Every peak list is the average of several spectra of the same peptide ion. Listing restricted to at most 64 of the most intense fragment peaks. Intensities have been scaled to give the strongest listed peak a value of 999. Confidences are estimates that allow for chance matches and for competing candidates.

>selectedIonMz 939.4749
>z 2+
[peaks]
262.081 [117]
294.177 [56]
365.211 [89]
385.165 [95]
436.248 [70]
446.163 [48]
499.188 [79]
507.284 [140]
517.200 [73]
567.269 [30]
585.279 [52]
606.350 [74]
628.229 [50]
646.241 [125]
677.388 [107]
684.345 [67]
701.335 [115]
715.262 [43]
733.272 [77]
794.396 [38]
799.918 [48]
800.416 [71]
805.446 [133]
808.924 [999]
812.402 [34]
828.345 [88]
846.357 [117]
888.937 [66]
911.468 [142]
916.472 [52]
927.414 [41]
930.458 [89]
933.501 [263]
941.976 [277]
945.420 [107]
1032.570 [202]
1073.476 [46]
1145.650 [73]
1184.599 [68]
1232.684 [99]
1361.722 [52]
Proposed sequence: TC(cam)PSAESLVQQAVAAAFK
Est. probability: 0.99
Calculated mass: 1876.9353 Da
Bonds covered: 15 of 17
Explained peaks: 294.177: y2, 365.211: y3, 436.248: y4, 507.284: y5, 606.350: y6, 677.388: y7, 805.446: y8, 933.501: y9, 1032.570: y10, 1145.650: y11, 1232.684: y12, 1361.722: y13, 808.924: y16^2, 888.937: y17^2, 262.081: b2, 446.163: b4, 517.200: b5, 646.241: b6, 733.272: b7, 846.357: b8, 945.420: b9, 1073.476: b10, 916.472: y9-NH3, 799.918: y16-H2O^2, 800.416: y16-NH3^2, 499.188: b5-H2O, 628.229: b6-H2O, 715.262: b7-H2O, 828.345: b8-H2O, 927.414: b9-H2O, 930.458: p-H2O^2, 385.165: internal PSAE, 585.279: internal PSAESL

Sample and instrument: Organism of origin: Zea mays. Acquired with CID fragmentation.